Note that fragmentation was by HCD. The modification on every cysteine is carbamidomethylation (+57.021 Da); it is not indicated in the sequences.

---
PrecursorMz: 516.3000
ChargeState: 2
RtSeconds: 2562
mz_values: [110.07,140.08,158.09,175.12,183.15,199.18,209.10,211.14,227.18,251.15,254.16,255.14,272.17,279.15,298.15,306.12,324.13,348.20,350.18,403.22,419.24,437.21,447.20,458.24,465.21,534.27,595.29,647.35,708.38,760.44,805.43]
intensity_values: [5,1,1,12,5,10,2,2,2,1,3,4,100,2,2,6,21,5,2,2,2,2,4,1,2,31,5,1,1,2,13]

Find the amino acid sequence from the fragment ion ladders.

The precursor is at m/z 516.3000, its charge is 2+, and its neutral mass is 1030.585 Da.

From the C-terminus, the y series, with water plus one proton (19.018) as its origin:
y1 175.12: +156.10 = R
y2 272.17: +97.05 = P
y ion 458.24: +186.07 = possibly W, or A + D, or E + G (order not shown)
y ion 595.29: +137.05 = H
y ion 708.38: +113.09 = L/I
y ion 805.43: +97.05 = P
Gap between the last y ion and the whole peptide (MH+): 226.16 = a mass that would fit L/I + L/I

b fragments, read from the N-terminus, starting with one proton (1.007):
b2 227.18: +226.17 = a mass that would fit L/I + L/I
b ion 760.44: +533.26 = a stretch of undetermined residues
Between the last b ion and the whole peptide (MH+ - H2O): 253.14 = possibly P + R (order not shown)

These steps get as far as (226.17 Da)PLH(186.07 Da)PR, leaving the gaps open. Read L as L or I.

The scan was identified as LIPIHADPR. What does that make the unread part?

LI accounts for the 226.17 gap (calc. 226.168).
AD accounts for the 186.07 gap (calc. 186.064).
Whole peptide: calculated 1030.592 Da, measured 1030.585.

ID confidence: high
Annotated peaks: y1 = 175.12; y2 = 272.17; y4 = 458.24; y5 = 595.29; y5^2+ = 298.15; y6 = 708.38; y7 = 805.43; y7^2+ = 403.22; b2 = 227.18; b7 = 760.44; y1-NH3 = 158.09; y2-H2O = 254.16; y2-NH3 = 255.14; a2 = 199.18; internal IP-CO = 183.15; internal HA = 209.10; internal IP = 211.14; internal IH = 251.15; internal HAD = 324.13; internal PIH = 348.20; internal PIHA = 419.24; internal IHAD = 437.21; internal PIHAD = 534.27; immonium H = 110.07